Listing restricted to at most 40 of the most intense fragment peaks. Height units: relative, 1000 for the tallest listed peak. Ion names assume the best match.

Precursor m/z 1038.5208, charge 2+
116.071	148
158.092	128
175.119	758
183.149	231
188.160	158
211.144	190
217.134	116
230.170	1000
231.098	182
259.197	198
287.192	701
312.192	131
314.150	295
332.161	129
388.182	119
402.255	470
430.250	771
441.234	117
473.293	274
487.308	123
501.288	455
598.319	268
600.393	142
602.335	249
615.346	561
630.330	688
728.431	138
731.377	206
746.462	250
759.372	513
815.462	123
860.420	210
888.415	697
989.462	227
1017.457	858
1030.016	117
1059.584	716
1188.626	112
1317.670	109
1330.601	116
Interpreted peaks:
175.119  y1 +R
615.346  y5
728.431  y6 +L
815.462  y7 +S
1059.584  y9 +PF
1188.626  y10 +E
1317.670  y11 +E
287.192  b1 +(+229.16)-G
430.250  b2 +E(+14.02)
501.288  b3 +A
630.330  b4 +E
759.372  b5 +E
888.415  b6 +E
1017.457  b7 +E
158.092  y1-NH3
388.182  y3-NH3
598.319  y5-NH3
1330.601  b10-H2O
259.197  a1
402.255  a2
473.293  a3
602.335  a4
731.377  a5
860.420  a6
989.462  a7
1030.016  prec-NH3(2+)
183.149  int. LP-CO
211.144  int. LP
231.098  int. TE
312.192  int. PLT
314.150  int. PFS-H2O
332.161  int. PFS
441.234  int. PLTE
230.170  whole tag
Proposed sequence: (+229.16)-GE(+14.02)AEEEEPFSLPLTER (prob. 90%)
Mods: a TMT 6/10/11-plex tag on the N-terminus and methylation on E2
Intensity explained: 93%
Bond coverage: 11 of 15
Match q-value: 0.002
Protein match: Titin (Ttn, A2ASS6)

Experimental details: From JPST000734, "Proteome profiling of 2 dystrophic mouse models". Taxon: Mus musculus. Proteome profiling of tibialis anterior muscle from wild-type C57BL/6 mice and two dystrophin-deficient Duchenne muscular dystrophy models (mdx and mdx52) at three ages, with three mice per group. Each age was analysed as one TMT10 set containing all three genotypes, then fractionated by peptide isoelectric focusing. Sample details: strain: C57BL/6 background; material: tibialis anterior muscle; health: mixed: healthy and Duchenne muscular dystrophy models; time: 16 weeks of age; multiplexed genotypes: wild type, mdx, mdx52 (3 mice each); fraction: IEF fraction 19. Digestion: trypsin. Precursors were fragmented using HCD; instrument: Q Exactive.